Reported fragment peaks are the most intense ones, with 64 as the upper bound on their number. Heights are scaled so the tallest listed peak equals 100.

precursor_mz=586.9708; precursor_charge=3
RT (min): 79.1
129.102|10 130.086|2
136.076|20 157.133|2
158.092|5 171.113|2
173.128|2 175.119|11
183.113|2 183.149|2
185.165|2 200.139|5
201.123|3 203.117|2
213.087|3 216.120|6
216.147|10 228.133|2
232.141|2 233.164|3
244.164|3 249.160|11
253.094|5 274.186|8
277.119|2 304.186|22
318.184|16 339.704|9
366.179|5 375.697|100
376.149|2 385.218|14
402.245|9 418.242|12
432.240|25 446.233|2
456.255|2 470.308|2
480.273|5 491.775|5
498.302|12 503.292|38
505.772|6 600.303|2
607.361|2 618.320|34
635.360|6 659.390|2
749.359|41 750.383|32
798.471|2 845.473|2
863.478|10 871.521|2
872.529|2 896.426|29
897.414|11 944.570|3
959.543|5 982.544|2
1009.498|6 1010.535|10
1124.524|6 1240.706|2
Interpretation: LRDIHDLFMDTGLGR 99%
PTMs: none | Chemical formula: C76H123N23O23S | Precursor error: +1.3 ppm | Intensity explained: 67% | Protein's organism: Streptococcus mutans | Neutral mass: 1757.891 Da | Order not fixed by the main ion series: L1-D3, G12-L13
Fragment annotation: 158.092 [y1-NH3] | 171.113 [int GL] | 175.119 [y1] | 228.133 [int GLG] | 232.141 [y2] | 253.094 [int HD] | 318.184 [b5 2+] | 366.179 [y7-H2O 2+] | 375.697 [b6 2+] | 385.218 [b3] | 402.245 [y4] | 432.240 [b7 2+] | 470.308 [a4] | 498.302 [b4] | 503.292 [y5] | 505.772 [b8 2+] | 600.303 [y6-H2O] | 618.320 [y6] | 635.360 [b5] | 749.359 [y7] | 750.383 [b6] | 863.478 [b7] | 896.426 [y8] | 982.544 [a8] | 1010.535 [b8]

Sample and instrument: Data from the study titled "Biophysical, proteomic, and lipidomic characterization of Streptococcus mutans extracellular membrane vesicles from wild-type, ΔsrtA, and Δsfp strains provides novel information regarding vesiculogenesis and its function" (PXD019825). The biological material was derived from Streptococcus mutans serotype C. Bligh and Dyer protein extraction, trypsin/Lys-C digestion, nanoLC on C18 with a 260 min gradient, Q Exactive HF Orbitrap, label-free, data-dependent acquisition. Conditions of this sample: material: cytoplasmic membrane; medium: Terleckyj defined medium; genotype: srtA deletion. Protein cleavage by trypsin. What were the spectra measured on? Q Exactive HF.